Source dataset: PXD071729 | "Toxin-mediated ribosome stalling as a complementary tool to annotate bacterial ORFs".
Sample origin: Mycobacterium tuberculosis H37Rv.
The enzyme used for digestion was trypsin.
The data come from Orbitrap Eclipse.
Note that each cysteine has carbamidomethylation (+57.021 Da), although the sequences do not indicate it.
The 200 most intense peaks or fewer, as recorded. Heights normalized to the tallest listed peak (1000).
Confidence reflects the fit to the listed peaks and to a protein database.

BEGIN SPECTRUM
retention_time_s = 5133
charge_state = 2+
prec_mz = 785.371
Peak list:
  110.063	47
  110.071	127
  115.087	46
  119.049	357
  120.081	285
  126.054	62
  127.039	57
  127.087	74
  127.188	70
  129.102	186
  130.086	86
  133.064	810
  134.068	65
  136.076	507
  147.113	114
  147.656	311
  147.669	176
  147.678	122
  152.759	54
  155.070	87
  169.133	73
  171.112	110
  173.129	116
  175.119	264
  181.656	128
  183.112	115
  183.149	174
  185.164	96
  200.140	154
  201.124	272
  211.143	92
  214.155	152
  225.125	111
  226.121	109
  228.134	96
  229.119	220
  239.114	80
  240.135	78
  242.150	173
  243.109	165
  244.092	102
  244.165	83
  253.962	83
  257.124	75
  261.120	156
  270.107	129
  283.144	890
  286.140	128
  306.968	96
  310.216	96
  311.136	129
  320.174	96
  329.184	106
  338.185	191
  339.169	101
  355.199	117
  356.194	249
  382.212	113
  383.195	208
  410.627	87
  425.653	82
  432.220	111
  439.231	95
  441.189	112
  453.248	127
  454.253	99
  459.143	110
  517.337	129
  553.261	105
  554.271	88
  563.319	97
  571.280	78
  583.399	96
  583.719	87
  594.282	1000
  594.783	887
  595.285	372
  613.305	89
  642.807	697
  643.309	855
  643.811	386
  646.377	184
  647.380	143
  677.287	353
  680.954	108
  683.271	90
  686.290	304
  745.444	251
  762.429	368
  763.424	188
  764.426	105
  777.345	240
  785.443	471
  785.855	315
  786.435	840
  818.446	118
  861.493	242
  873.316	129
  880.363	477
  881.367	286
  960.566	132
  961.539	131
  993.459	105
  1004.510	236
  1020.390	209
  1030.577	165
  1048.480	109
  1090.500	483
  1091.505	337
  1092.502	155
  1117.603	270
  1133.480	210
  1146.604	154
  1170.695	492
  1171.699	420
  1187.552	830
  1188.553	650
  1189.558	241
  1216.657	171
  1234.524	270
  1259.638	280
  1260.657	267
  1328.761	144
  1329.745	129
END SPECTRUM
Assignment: GDLPPPLPDDCFAR (99%)
PTMs: only the fixed ones | Molecular formula: C69H104N18O22S | Explained intensity: 32% | From protein: Mycothiol S-conjugate amidase (mca, P9WJN1) | Residues: 93-106 | Organism: Mycobacterium tuberculosis | Precursor neutral mass: 1568.727 Da
Annotation: immonium F 120.081, y(1) 175.119, b(3) 286.140, a(4) 355.199, b(4) 383.195, y(4) 553.261, y(10) 2+ 594.282, y(10) 2+ isotope 594.783, y(10) 2+ 2nd isotope 595.285, y(11) 2+ 642.807, y(11) 2+ isotope 643.309, y(11) 2+ 2nd isotope 643.811, y(7) 880.363, y(7) isotope 881.367, y(9) 1090.500, y(9) isotope 1091.505, y(9) 2nd isotope 1092.502, y(10) 1187.552, y(10) isotope 1188.553, y(10) 2nd isotope 1189.558
Probably co-isolated: YFNDGDIVEGTIVK, 2+, precursor 785.40. Ions: y(1) 147.113, y(5) 517.337, y(6) 646.377, y(7) 745.444, y(10) 1030.577